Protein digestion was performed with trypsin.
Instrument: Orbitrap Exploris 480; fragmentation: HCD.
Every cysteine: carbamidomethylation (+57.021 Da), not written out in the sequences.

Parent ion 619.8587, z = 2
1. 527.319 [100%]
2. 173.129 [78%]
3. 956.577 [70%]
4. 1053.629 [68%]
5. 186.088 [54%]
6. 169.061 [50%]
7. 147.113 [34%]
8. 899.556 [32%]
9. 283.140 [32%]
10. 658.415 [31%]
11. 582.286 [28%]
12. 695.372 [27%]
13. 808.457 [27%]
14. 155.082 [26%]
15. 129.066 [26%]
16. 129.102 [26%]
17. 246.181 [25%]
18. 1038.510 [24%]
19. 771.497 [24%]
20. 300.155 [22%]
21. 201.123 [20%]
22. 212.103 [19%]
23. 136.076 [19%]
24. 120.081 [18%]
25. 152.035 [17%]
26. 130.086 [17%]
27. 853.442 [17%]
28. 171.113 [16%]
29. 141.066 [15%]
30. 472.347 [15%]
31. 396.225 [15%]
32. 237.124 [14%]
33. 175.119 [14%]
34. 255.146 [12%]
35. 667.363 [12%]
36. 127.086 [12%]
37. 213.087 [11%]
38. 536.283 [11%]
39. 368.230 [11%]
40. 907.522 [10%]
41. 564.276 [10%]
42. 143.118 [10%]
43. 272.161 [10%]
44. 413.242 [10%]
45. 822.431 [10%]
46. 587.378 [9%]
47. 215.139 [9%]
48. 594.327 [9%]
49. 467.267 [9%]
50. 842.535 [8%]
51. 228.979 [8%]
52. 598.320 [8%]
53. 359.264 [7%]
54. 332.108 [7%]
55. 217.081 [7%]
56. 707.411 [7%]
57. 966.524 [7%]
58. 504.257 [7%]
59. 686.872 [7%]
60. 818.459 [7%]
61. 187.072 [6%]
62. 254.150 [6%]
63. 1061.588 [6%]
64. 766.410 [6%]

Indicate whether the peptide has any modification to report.
No, nothing to report.

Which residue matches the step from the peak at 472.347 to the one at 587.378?
Gap: 115.031 | Match: aspartate (D) | Residue mass: 115.027

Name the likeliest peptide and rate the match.
1. GQPGGALADLIVK (secure)

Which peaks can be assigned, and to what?
PG-CO internal = 127.086; GA internal = 129.066; y1-H2O = 129.102; y1-NH3 = 130.086; y1 = 147.113; PG internal = 155.082; b2-NH3 = 169.061; b2 = 186.088; AD internal = 187.072; PGG internal = 212.103; y2 = 246.181; a3 = 255.146; b3 = 283.140; LAD internal = 300.155; y3 = 359.264; PGGAL internal = 396.225; LADL internal = 413.242; y4 = 472.347; y11++ = 527.319; b7-NH3 = 564.276; y5 = 587.378; y6 = 658.415; y7 = 771.497; y8 = 842.535; y9 = 899.556; y10 = 956.577; y11 = 1053.629

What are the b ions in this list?
b2 and b3.

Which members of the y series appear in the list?
y1, y2, y3, y4, y5, y6, y7, y8, y9, y10 and y11.